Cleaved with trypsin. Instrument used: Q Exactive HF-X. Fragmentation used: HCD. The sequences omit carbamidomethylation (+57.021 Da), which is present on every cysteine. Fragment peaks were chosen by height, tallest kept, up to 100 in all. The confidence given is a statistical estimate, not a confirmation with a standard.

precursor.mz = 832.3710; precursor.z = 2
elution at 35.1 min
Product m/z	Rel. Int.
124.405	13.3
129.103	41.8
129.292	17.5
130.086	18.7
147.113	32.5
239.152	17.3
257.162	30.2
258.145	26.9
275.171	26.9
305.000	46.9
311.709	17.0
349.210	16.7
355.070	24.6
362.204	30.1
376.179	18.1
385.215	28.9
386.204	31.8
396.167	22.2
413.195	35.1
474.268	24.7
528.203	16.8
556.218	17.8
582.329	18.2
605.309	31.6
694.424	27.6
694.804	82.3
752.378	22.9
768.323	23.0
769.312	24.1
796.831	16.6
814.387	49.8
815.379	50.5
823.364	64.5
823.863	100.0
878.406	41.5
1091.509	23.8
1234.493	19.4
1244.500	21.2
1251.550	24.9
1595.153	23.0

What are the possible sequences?
QFHCNVGSEMAQQK
ID confidence: confident, 99%

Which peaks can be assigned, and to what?
129.103 -> y1-H2O, 130.086 -> y1-NH3, 147.113 -> y1, 257.162 -> y2-H2O, 258.145 -> y2-NH3, 275.171 -> y2, 386.204 -> y3-NH3, 396.167 -> b3-NH3, 413.195 -> b3, 474.268 -> y4, 605.309 -> y5, 694.804 -> y12 2+, 768.323 -> b6-H2O, 769.312 -> b6-NH3, 823.364 -> p-H2O 2+, 823.863 -> p-NH3 2+, 878.406 -> y8, 1091.509 -> y10, 1251.550 -> y11

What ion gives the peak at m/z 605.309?
The peak at m/z 605.309 is the ion y5, which here means the last 5 residues (MAQQK), charge 1+.

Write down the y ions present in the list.
y1, y2, y4, y5, y8, y10, y11 and y12.

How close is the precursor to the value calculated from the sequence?
Against the calculated m/z of 832.3694, the error is +1.9 ppm.